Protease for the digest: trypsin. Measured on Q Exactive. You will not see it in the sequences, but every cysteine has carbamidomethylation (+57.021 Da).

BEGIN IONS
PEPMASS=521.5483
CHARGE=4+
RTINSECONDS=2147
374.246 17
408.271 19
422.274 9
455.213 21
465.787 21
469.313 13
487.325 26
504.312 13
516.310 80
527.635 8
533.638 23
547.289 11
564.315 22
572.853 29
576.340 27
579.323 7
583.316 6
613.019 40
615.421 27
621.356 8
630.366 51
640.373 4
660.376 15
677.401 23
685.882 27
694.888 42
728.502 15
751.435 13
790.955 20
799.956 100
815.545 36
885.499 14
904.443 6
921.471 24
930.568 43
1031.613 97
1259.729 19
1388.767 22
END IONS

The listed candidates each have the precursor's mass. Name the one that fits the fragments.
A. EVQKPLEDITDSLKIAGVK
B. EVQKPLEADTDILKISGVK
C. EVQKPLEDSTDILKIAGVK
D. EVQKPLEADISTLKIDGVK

Best fit: A
Ion types: b and y; matched: 19 for A, 8 for B, 13 for C and 8 for D.

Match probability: 99%
Labelled peaks: 374.25 (y4) | 408.27 (y8^2+) | 455.21 (internal-PLED) | 465.79 (y9^2+) | 487.33 (y5) | 516.31 (y10^2+) | 533.64 (y15^3+) | 564.32 (b5-H2O) | 572.85 (y11^2+) | 576.34 (y16^3+) | 615.42 (y6) | 621.36 (y12-H2O^2+) | 630.37 (y12^2+) | 677.40 (b6-H2O) | 685.88 (y13-H2O^2+) | 694.89 (y13^2+) | 728.50 (y7) | 751.44 (y14^2+) | 790.96 (y15-H2O^2+) | 799.96 (y15^2+) | 815.55 (y8) | 921.47 (b8-H2O) | 930.57 (y9) | 1031.61 (y10) | 1259.73 (y12) | 1388.77 (y13)